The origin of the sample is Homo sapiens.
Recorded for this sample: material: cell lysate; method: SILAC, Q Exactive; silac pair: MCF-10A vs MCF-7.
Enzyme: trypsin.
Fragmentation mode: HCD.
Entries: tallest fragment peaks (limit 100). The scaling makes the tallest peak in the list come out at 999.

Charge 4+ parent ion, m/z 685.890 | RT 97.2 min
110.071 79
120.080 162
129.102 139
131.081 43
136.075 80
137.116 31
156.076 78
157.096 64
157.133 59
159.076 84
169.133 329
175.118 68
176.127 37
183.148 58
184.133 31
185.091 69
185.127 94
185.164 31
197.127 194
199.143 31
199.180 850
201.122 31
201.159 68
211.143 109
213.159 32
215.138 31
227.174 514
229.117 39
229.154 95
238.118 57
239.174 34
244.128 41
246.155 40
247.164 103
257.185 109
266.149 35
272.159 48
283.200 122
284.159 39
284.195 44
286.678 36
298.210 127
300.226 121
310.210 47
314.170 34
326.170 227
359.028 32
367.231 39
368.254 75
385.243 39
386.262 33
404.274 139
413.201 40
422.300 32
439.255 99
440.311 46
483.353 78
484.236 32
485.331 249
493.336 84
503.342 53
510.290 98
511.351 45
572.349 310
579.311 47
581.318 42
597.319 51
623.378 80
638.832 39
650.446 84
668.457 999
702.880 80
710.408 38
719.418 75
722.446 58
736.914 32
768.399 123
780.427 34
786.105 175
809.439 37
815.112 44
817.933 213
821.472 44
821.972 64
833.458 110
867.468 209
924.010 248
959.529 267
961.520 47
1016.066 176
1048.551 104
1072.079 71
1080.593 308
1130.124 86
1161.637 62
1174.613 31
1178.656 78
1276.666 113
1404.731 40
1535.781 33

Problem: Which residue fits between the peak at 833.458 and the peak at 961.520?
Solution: The observed gap, 128.062, agrees with the residue mass of glutamine (Q), 128.059.

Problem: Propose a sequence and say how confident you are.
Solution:
* ILASPVELALVVMKDLSQNFPTKAR [99%]

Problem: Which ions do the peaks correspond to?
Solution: 120.08: F immonium, 131.08: int(AS-CO), 157.10: int(SP-CO), 157.13: int(LA-CO), 159.08: int(AS), 169.13: int(PV-CO), 175.12: y1, 185.09: int(SP), 185.13: int(LA), 185.16: int(LV-CO), 197.13: int(PV), 199.14: int(VV), 199.18: a2, 201.12: int(LS), 213.16: int(LV), 227.17: b2, 229.12: int(VE), 244.13: int(KD), 246.16: y2, 266.15: int(SPV-H2O), 272.16: int(LAS), 284.16: int(SPV), 284.20: int(ALV), 286.68: y5²⁺, 298.21: b3, 314.17: int(ELA), 326.17: int(PVE), 367.23: b4-H2O, 385.24: b4, 413.20: int(SPVE), 439.26: int(PVEL), 510.29: int(PVELA), 572.35: y5, 581.32: y10²⁺, 623.38: int(PVELAL), 638.83: y11²⁺, 702.88: y12²⁺, 710.41: b7, 719.42: y6, 768.40: y13²⁺, 786.11: y21³⁺, 815.11: y22³⁺, 817.93: y14²⁺, 833.46: y7, 867.47: y15²⁺, 924.01: y16²⁺, 959.53: y17²⁺, 961.52: y8, 1016.07: y18²⁺, 1048.55: y9, 1072.08: y19-NH3²⁺, 1080.59: y19²⁺, 1130.12: y20²⁺, 1161.64: y10, 1178.66: y21²⁺, 1276.67: y11, 1535.78: y13